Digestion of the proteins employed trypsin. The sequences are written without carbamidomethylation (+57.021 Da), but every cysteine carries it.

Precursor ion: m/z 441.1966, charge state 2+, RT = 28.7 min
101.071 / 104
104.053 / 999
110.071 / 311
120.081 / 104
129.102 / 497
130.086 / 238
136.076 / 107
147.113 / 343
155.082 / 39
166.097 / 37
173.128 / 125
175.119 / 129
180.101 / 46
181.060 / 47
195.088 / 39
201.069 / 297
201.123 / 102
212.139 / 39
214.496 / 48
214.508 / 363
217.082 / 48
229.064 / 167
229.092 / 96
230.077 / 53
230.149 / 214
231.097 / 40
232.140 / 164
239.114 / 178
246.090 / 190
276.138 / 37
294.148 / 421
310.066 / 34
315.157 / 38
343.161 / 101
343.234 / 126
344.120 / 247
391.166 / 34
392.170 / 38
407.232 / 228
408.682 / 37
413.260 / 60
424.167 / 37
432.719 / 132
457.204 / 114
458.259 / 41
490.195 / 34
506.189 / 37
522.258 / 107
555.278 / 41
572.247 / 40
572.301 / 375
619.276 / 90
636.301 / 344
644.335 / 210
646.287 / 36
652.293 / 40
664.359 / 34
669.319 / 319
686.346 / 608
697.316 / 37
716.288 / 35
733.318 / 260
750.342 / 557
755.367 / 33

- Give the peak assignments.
  y1 +K at 147.113; y2 +M[Oxidation] at 294.148; y3 +L at 407.232; y4 +D at 522.258; y5 +N at 636.301; y6 +N at 750.342; b2 +MN at 246.090; y1-H2O at 129.102; y1-NH3 at 130.086; y2-CH4SO at 230.149; y2-H2O at 276.138; y3-CH4SO at 343.234; y4-CH4SO at 458.259; y5-CH4SO at 572.301; y5-NH3 at 619.276; y6-CH4SO at 686.346; y6-NH3 at 733.318; b2-NH3 at 229.064; internal-NDL at 343.161; internal-NND at 344.120; internal-NNDL at 457.204; internal-NDLM[Oxidation] at 490.195; M immonium at 104.053

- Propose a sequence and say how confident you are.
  {"MNNDLM[Oxidation]K": 0.99}

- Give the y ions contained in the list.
  y1, y2, y3, y4, y5 and y6.

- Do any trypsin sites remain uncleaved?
  Zero.

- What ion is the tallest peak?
  The signal at m/z 104.053 corresponds to M immonium, namely the immonium ion of methionine.

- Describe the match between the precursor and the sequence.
  theoretical_mz=441.1964; error=+0.4 ppm.